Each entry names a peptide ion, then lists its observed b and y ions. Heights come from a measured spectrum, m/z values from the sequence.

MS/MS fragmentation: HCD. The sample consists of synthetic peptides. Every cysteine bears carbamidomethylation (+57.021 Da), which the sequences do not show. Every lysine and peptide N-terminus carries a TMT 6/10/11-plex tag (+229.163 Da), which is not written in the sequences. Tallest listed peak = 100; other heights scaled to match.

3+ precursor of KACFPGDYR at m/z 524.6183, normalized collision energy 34
175.119	5	y1
294.218	2	b1²⁺
329.736	1	b2²⁺
338.182	77	y2
409.752	7	b3²⁺
483.286	10	b4²⁺
560.323	3	b6²⁺
607.283	3	y5
617.836	100	b7²⁺
699.368	2	b8²⁺

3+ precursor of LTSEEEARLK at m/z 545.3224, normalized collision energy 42
323.234	4	y3²⁺
343.254	31	b1
358.753	100	y4²⁺
376.276	66	y1
423.274	20	y5²⁺
444.302	17	b2
487.795	18	y6²⁺
489.360	52	y2
531.334	17	b3
552.317	3	y7²⁺
573.304	10	b8²⁺
595.833	7	y8²⁺
629.846	1	b9²⁺
646.356	20	y9²⁺
660.377	30	b4
789.419	23	b5
845.541	2	y5
918.462	15	b6
974.583	1	y6
989.499	4	b7
1190.658	4	y8
1291.706	3	y9

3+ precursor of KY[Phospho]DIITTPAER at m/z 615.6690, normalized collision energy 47
175.119	72	y1
236.629	2	y4²⁺
294.218	2	b1²⁺
304.162	5	y2
375.199	2	y3
415.733	2	b2²⁺
472.251	28	y4
473.246	100	b3²⁺
529.788	18	b4²⁺
573.299	7	y5
586.330	7	b5²⁺
587.428	2	b1
636.854	1	b6²⁺
674.347	14	y6
900.515	10	y8
945.485	6	b3
1015.542	2	y9

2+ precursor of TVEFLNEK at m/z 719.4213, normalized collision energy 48
331.218	100	b1
376.276	32	y1
430.286	35	b2
505.318	11	y2
559.329	70	b3
619.361	11	y3
706.397	19	b4
732.445	5	y4
819.481	5	b5
879.514	2	y5
933.524	2	b6
1008.556	1	y6

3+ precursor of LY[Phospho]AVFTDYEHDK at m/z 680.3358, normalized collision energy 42
314.684	62	y3²⁺
343.254	27	b1
376.276	100	y1
379.206	4	y4²⁺
460.737	5	y5²⁺
491.303	98	y2
518.251	2	y6²⁺
568.775	2	y7²⁺
586.284	31	b2
628.362	47	y3
657.321	74	b3
756.389	84	b4
757.404	39	y4
903.458	18	b5
920.468	6	y5
1004.506	2	b6
1035.495	5	y6
1119.532	26	b7
1136.542	4	y7
1282.596	2	b8
1283.611	4	y8
1411.638	2	b9